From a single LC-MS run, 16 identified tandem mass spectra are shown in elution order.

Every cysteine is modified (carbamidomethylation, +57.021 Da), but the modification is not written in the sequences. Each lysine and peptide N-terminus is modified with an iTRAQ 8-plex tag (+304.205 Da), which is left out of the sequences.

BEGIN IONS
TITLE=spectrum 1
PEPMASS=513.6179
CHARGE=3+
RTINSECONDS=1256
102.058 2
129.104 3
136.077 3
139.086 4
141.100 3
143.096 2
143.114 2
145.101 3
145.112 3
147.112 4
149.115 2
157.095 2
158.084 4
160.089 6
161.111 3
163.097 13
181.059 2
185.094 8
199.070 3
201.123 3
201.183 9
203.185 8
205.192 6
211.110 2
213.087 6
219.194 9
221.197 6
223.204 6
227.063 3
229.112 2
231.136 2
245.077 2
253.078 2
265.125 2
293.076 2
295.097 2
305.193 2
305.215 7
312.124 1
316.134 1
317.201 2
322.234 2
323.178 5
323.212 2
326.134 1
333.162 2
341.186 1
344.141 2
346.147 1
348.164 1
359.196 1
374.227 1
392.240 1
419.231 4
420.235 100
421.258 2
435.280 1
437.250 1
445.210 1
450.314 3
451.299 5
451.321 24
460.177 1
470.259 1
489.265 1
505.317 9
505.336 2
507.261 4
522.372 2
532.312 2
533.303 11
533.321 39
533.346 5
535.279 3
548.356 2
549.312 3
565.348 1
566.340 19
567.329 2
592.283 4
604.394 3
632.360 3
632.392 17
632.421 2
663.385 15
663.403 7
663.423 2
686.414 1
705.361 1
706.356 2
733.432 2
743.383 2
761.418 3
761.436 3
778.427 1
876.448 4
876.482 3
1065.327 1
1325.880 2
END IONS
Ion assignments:
451.321  y1
566.340  y2
663.403  y3
778.427  y4
420.235  b1
533.321  b2
632.392  b3
761.436  b4
876.448  b5
549.312  y2-NH3
392.240  a1
505.336  a2
604.394  a3
185.094  int. DP-CO
213.087  int. DP
245.077  int. ED
305.215  intact tag
Putative peptide: DIVEDPDK (0.99)

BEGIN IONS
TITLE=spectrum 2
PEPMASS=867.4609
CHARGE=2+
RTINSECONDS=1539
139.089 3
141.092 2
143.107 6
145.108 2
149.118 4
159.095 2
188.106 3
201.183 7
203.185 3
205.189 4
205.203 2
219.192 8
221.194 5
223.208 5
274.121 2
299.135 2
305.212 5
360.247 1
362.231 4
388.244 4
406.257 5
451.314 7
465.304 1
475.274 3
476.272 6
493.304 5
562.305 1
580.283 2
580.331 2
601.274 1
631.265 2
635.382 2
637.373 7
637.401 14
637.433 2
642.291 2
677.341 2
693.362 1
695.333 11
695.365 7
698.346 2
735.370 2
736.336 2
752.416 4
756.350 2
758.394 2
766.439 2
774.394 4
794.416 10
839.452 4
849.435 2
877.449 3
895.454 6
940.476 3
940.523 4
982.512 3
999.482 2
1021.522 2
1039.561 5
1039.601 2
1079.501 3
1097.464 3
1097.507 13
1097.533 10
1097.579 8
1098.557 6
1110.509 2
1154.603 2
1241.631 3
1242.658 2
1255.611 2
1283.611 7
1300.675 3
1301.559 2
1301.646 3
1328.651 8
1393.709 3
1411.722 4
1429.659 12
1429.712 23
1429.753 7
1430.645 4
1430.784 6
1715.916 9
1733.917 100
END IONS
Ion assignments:
451.314  y1
637.401  y2
752.416  y3
839.452  y4
940.523  y5
1039.561  y6
1154.603  y7
1241.631  y8
1328.651  y9
406.257  b1
580.331  b3
695.365  b4
794.416  b5
895.454  b6
982.512  b7
1097.533  b8
1283.611  b9
475.274  b2-H2O
562.305  b3-H2O
677.341  b4-H2O
877.449  b6-H2O
1079.501  b8-H2O
465.304  a2
1255.611  a9
1733.917  precursor
305.212  intact tag
Putative peptide: TSSDVTSDWK (0.99)

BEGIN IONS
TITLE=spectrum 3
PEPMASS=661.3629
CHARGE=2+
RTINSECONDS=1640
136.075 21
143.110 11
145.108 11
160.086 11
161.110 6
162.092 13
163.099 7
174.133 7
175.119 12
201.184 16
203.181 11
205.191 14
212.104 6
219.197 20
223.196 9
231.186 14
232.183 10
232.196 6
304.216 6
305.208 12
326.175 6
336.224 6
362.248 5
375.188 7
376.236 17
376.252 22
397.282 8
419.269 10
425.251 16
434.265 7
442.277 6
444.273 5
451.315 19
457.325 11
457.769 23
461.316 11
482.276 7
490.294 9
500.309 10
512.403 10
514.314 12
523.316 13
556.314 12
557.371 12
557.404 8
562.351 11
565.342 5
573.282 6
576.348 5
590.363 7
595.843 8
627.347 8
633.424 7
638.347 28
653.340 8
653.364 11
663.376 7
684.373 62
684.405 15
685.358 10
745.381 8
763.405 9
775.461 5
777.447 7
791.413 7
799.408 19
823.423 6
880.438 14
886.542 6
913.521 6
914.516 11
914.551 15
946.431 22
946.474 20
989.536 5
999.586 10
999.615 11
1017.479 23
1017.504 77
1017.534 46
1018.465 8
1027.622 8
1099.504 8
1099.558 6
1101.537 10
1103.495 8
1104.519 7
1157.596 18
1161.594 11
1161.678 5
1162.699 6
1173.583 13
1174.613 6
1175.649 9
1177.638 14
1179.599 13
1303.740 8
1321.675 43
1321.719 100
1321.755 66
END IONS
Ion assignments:
175.119  y1
442.277  y4
556.314  y6
627.347  y7
684.373  y8
799.408  y9
946.474  y10
376.252  b1
523.316  b2
638.347  b3
823.423  b6
880.438  b7
425.251  y4-NH3
482.276  y5-NH3
1321.719  precursor
Putative peptide: AFDGAGGPLGR (0.99)

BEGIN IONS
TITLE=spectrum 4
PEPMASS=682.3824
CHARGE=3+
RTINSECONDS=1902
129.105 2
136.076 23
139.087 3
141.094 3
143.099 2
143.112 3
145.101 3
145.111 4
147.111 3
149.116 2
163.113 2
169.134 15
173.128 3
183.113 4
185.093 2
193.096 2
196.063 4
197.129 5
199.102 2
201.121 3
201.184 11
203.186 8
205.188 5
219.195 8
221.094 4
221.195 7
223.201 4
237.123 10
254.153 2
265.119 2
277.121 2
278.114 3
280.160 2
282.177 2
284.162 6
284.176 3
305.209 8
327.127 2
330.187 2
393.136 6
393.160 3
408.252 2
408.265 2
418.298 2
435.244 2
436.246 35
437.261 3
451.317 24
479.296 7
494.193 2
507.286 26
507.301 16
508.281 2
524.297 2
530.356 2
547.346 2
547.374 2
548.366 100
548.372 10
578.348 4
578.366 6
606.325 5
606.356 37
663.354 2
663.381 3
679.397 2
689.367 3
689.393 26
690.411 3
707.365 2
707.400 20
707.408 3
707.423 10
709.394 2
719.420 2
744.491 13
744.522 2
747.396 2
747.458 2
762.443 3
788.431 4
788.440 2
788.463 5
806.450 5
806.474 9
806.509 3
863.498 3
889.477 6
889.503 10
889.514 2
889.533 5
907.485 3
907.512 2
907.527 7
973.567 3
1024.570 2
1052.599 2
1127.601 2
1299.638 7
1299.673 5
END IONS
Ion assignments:
451.317  y1
548.372  y2
436.246  b1
507.286  b2
606.356  b3
530.356  y2-H2O
508.281  y6-NH3^2+
663.354  y10-NH3^2+
408.252  a1
479.296  a2
578.366  a3
305.209  intact tag
Putative peptide: MAVPAAAPPVCQPK (0.90)

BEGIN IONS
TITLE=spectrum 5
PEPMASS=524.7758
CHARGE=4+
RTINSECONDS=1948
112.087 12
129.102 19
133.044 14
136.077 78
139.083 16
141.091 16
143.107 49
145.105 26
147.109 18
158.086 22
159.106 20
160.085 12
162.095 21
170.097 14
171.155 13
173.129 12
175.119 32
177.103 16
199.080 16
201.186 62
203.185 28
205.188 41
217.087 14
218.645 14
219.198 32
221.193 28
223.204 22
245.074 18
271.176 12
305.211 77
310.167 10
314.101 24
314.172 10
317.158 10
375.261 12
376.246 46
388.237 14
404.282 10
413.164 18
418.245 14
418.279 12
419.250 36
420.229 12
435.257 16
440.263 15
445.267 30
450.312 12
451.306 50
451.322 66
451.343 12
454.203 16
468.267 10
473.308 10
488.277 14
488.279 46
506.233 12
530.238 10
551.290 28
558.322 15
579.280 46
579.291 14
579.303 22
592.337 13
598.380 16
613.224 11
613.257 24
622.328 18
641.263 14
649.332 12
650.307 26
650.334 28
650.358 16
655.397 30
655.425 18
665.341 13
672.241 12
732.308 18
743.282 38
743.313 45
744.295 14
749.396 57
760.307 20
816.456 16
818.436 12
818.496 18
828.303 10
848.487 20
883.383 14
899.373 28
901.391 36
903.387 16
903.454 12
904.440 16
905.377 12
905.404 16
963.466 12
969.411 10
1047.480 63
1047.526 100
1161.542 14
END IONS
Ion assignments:
451.322  y1
598.380  y2
655.397  y3
419.250  b1
579.291  b2
650.334  b3
749.396  b4
665.341  y9-H2O^2+
1161.542  b8-H2O
551.290  a2
622.328  a3
133.044  imm. C(cam)
136.077  imm. Y
Putative peptide: NCAVVDESVYGFK (0.99)

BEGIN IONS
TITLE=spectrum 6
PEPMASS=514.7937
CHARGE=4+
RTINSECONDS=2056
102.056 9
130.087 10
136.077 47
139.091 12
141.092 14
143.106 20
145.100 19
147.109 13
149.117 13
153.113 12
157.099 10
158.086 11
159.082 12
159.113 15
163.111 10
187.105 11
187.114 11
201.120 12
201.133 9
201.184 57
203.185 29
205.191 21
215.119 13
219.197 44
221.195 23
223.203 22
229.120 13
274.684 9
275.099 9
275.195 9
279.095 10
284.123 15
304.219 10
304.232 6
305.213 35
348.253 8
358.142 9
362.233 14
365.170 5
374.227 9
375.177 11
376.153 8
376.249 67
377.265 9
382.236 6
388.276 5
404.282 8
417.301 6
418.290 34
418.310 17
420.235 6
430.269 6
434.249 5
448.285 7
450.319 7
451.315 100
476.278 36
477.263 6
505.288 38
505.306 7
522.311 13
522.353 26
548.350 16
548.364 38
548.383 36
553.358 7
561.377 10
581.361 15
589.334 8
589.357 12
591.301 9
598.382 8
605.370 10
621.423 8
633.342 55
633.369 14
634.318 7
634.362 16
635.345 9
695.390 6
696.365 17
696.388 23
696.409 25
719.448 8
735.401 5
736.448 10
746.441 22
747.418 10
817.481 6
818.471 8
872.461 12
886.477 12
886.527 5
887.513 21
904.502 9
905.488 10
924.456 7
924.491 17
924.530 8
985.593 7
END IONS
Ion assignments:
451.315  y1
548.364  y2
376.249  b1
505.288  b2
633.342  b3
746.441  b4
817.481  b5
904.502  b6
886.477  b6-H2O
348.253  a1
102.056  imm. E
136.077  imm. Y
305.213  intact tag
Putative peptide: AEQLASVQYTLPK (0.90)

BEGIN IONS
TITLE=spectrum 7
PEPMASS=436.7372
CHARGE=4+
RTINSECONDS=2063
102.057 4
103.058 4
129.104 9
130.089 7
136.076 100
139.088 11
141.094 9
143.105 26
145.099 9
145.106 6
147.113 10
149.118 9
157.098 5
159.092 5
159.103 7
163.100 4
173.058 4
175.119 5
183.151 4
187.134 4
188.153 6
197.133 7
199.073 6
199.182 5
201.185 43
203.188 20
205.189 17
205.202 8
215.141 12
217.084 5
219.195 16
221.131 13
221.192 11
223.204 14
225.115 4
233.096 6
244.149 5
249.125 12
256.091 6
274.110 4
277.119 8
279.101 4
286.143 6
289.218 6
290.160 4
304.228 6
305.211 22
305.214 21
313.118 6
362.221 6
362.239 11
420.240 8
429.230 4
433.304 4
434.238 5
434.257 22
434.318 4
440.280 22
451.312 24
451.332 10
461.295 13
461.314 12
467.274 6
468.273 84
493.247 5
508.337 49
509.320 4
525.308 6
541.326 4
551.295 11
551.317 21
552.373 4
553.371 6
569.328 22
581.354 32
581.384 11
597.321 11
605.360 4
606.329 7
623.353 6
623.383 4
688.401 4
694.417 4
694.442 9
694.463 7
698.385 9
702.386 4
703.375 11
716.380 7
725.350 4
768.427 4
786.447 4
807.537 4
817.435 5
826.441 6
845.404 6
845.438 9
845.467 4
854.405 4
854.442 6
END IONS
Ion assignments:
451.312  y1
508.337  y2
623.353  y3
468.273  b1
569.328  b2
716.380  b3
845.438  b4
433.304  y1-H2O
605.360  y3-H2O
606.329  y3-NH3
768.427  y4-H2O
551.317  b2-H2O
698.385  b3-H2O
440.280  a1
541.326  a2
688.401  a3
817.435  a4
136.076  imm. Y
305.211  intact tag
Putative peptide: YTFEIYDGK (0.99)

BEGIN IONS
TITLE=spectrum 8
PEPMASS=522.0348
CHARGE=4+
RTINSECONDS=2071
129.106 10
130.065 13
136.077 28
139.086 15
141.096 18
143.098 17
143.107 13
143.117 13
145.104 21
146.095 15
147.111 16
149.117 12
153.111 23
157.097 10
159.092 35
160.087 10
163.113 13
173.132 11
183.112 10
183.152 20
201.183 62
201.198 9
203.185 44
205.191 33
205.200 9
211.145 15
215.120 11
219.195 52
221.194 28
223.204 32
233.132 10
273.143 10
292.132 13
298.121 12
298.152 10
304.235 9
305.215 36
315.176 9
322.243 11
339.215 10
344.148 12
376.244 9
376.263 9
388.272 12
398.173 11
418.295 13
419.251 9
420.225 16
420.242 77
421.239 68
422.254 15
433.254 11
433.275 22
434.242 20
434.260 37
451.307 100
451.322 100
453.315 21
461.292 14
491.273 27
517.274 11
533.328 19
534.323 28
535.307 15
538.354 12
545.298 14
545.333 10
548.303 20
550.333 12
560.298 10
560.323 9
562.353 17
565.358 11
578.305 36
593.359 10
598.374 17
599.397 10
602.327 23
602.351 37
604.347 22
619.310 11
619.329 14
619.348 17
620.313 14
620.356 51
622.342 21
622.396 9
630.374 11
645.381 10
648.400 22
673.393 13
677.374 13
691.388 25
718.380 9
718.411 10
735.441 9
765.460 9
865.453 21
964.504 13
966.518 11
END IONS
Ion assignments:
451.322  y1
765.460  y3
434.260  b1
491.273  b2
578.305  b3
691.388  b4
562.353  y2-NH3
560.298  b3-H2O
673.393  b4-H2O
136.077  imm. Y
159.092  imm. W
305.215  intact tag
Putative peptide: EGSLPLQYQWQK (0.90)

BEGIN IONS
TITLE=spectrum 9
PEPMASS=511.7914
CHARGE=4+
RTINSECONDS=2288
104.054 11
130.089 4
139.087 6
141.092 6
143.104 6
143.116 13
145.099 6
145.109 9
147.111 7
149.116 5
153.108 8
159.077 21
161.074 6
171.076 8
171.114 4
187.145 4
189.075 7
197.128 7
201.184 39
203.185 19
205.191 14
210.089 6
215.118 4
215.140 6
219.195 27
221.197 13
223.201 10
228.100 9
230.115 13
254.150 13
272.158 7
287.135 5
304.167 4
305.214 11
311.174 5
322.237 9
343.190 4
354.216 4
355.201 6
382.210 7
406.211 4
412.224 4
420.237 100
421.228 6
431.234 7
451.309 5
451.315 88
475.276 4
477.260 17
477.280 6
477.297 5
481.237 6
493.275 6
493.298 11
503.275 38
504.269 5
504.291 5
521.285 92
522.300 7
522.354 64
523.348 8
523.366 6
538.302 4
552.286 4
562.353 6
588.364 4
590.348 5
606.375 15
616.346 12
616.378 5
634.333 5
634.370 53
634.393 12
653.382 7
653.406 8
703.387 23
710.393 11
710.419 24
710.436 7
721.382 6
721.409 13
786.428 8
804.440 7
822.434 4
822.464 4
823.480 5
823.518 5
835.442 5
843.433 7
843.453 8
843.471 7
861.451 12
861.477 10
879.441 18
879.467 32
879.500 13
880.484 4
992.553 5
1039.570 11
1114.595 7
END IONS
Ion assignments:
451.315  y1
522.354  y2
653.406  y3
710.419  y4
420.237  b1
521.285  b2
634.370  b3
721.409  b4
822.464  b5
879.467  b6
992.553  b7
653.382  y11-H2O^2+
503.275  b2-H2O
703.387  b4-H2O
804.440  b5-H2O
861.451  b6-H2O
493.298  a2
606.375  a3
159.077  int. TG
171.114  int. GL
187.145  int. TL-CO
197.128  int. TL-H2O
215.140  int. TL
230.115  int. TGA
254.150  int. TGL-H2O
272.158  int. TGL
104.054  imm. M
305.214  intact tag
Putative peptide: DTLSTGLTGALGMAK (0.99)

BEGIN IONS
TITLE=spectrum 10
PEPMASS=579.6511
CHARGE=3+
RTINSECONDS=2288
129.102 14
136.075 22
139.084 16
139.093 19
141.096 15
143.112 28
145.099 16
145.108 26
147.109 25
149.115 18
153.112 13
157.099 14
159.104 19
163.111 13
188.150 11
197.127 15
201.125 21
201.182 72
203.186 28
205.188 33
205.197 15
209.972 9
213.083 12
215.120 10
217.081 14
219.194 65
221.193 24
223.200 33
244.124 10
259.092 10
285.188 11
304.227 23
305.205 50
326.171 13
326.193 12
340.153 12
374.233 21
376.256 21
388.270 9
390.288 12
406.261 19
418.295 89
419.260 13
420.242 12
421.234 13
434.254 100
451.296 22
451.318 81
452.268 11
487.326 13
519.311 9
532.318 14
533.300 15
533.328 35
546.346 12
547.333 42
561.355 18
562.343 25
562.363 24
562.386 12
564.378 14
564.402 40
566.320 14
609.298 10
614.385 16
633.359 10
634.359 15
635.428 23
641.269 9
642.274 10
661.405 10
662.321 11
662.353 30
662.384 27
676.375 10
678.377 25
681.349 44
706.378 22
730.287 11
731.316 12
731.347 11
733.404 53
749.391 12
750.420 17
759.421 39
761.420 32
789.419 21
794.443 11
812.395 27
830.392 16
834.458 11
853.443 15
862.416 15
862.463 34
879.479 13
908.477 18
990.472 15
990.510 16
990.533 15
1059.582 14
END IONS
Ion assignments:
451.318  y1
614.385  y2
990.472  y5
434.254  b1
547.333  b2
634.359  b3
406.261  a1
136.075  imm. Y
Putative peptide: ELSLSECYK (0.90)

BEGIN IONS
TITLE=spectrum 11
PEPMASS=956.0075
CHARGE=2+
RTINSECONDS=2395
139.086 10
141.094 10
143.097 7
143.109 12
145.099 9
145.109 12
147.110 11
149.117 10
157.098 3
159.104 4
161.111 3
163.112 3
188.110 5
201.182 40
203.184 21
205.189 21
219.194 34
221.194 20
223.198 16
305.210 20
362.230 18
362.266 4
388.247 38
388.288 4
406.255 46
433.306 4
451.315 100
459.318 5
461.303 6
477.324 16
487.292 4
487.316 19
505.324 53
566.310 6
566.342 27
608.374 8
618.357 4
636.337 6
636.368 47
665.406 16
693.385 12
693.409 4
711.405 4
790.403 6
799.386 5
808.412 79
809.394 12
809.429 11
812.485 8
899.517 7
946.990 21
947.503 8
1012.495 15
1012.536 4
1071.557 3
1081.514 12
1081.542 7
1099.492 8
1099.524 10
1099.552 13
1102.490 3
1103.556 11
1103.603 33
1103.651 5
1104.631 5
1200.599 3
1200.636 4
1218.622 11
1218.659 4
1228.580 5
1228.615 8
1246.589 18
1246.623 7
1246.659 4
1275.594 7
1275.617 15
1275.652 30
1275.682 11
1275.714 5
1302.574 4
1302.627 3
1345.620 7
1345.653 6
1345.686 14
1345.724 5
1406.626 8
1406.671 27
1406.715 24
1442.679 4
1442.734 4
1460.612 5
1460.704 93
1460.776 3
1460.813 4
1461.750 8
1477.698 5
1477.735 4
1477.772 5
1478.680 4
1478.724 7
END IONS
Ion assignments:
451.315  y1
566.342  y2
665.406  y3
812.485  y4
899.517  y5
1103.603  y7
1218.622  y8
1275.652  y9
1406.671  y10
406.255  b1
505.324  b2
636.368  b3
693.385  b4
808.412  b5
1012.495  b7
1099.552  b8
1246.623  b9
1345.686  b10
1460.704  b11
433.306  y1-H2O
1200.636  y8-H2O
487.316  b2-H2O
618.357  b3-H2O
790.403  b5-H2O
1081.542  b8-H2O
1228.580  b9-H2O
1442.679  b11-H2O
477.324  a2
608.374  a3
946.990  precursor-H2O^2+
947.503  precursor-NH3^2+
305.210  intact tag
Putative peptide: TVMGDFGSFVDK (0.99)

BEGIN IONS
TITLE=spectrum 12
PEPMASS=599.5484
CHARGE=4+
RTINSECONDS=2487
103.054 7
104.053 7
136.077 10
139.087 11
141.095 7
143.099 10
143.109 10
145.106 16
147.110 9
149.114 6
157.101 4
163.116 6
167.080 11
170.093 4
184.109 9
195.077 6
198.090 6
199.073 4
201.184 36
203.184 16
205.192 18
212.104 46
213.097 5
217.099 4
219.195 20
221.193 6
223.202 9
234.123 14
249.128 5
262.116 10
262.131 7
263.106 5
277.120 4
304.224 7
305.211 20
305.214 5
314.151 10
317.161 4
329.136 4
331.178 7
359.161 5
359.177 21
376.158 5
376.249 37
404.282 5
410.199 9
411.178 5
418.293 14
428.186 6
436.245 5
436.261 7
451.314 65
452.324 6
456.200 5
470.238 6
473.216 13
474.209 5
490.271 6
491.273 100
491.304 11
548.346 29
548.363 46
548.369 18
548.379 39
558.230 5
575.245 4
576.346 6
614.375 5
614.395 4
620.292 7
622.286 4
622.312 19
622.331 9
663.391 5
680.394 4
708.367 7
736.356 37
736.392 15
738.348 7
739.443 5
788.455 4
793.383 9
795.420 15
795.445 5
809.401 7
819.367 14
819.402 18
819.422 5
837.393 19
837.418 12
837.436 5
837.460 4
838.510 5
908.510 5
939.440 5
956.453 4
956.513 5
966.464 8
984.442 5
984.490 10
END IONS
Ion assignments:
451.314  y1
548.369  y2
663.391  y3
376.249  b1
491.273  b2
622.312  b3
736.356  b4
837.418  b5
984.490  b6
819.402  b5-H2O
966.464  b6-H2O
376.158  int. NFN
104.053  imm. M
305.211  intact tag
Putative peptide: ADMNTFPNFNFEDPK (0.99)

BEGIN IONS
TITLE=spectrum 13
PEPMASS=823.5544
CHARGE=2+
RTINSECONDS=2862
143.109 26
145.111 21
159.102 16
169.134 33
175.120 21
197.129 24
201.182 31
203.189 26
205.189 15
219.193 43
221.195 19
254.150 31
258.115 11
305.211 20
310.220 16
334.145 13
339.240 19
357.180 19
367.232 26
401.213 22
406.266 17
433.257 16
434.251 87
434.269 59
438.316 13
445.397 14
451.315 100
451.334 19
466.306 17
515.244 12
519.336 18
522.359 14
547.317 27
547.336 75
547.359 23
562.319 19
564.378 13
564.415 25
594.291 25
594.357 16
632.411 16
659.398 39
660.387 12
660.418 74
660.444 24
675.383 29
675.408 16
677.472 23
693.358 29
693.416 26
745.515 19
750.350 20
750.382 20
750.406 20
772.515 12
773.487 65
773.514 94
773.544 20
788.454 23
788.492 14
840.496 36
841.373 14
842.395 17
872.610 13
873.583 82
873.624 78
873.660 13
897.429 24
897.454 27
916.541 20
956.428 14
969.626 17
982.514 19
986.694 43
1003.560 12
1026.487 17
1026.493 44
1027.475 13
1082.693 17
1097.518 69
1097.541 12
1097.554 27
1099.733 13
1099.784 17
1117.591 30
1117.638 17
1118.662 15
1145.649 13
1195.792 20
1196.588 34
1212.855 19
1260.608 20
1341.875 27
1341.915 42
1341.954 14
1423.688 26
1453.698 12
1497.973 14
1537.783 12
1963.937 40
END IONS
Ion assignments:
451.315  y1
873.624  y5
986.694  y6
1099.784  y7
1212.855  y8
434.251  b1
547.336  b2
660.418  b3
773.514  b4
969.626  b6
1082.693  b7
1195.792  b8
406.266  a1
519.336  a2
745.515  a4
305.211  intact tag
Putative peptide: ELLLPVLIK (0.99)

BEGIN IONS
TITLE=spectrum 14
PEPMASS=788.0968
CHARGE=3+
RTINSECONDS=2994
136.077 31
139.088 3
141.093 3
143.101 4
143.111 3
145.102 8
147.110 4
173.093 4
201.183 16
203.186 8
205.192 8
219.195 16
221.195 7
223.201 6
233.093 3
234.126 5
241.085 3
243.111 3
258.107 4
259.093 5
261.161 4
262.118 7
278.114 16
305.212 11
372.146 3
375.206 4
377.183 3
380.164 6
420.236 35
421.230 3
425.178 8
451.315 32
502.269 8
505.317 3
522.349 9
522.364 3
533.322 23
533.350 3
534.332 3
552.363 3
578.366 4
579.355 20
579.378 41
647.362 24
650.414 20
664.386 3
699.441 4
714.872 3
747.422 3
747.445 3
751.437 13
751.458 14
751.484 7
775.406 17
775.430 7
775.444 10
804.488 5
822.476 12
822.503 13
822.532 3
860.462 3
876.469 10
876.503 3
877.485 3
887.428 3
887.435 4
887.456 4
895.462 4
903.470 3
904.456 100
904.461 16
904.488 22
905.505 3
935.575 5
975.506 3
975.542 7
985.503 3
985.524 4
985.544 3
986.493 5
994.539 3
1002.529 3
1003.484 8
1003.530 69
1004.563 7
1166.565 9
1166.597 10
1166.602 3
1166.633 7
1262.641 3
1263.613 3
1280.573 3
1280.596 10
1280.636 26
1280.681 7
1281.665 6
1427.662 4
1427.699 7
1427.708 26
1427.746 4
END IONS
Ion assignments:
451.315  y1
522.349  y2
579.378  y3
650.414  y4
751.458  y5
822.503  y6
935.575  y7
420.236  b1
533.322  b2
647.362  b3
775.430  b4
904.461  b5
1003.530  b6
1166.597  b7
1280.636  b8
1427.708  b9
804.488  y6-H2O
887.435  b5-NH3
985.524  b6-H2O
986.493  b6-NH3
1262.641  b8-H2O
1263.613  b8-NH3
747.422  a4
876.469  a5
975.542  a6
173.093  int. AT
258.107  int. QE
261.161  int. FL
262.118  int. NF
278.114  int. YN
377.183  int. VYN
425.178  int. YNF
136.077  imm. Y
305.212  intact tag
Putative peptide: DINQEVYNFLATAGAK (0.99)

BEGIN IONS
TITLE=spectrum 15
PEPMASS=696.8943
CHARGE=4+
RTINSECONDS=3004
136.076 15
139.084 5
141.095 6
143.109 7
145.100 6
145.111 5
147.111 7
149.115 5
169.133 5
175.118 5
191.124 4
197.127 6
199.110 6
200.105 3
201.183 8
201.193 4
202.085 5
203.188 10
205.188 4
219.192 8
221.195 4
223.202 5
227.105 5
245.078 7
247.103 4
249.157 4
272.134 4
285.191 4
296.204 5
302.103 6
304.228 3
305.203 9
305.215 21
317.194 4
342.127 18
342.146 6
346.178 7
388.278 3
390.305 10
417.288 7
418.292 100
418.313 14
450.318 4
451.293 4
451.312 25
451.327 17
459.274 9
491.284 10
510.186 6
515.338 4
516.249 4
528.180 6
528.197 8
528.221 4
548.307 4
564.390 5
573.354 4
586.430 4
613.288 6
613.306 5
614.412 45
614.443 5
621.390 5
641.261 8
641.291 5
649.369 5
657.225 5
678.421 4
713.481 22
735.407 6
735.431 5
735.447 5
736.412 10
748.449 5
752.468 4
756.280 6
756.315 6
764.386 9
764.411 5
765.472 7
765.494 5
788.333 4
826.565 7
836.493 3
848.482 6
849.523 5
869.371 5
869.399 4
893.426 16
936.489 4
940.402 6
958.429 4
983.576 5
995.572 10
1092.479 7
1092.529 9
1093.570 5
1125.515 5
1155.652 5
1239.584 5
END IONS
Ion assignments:
451.312  y1
564.390  y2
765.472  y4
983.576  y6
1155.652  y8
418.292  b1
515.338  b2
614.412  b3
713.481  b4
826.565  b5
748.449  y4-NH3
736.412  y11-NH3^2+
390.305  a1
342.127  int. PED
136.076  imm. Y
Putative peptide: IPVVLPEDEGIYTAFASNIK (0.90)

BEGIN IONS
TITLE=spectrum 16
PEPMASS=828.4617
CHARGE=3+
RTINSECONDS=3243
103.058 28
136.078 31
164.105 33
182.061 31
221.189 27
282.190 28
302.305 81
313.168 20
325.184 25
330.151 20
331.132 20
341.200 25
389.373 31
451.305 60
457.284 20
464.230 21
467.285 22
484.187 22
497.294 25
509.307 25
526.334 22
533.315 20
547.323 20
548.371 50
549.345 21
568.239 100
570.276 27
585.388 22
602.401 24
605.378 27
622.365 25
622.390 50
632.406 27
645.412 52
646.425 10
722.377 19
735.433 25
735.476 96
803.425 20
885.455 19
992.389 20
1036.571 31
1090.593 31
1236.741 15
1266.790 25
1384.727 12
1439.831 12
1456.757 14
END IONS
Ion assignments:
548.371  y2
509.307  b2
622.390  b3
735.476  b4
1090.593  b7
1384.727  b9
570.276  int. FFQF
136.078  imm. Y
Putative peptide: FGLIPEEFFQFLYPK (0.90)

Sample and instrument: Sample organism: Felis catus. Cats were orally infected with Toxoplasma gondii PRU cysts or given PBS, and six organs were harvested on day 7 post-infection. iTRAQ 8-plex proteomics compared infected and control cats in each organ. Recorded for this sample: time: 7 days post-infection. Digested with trypsin. The mass spectrometer was TripleTOF 5600.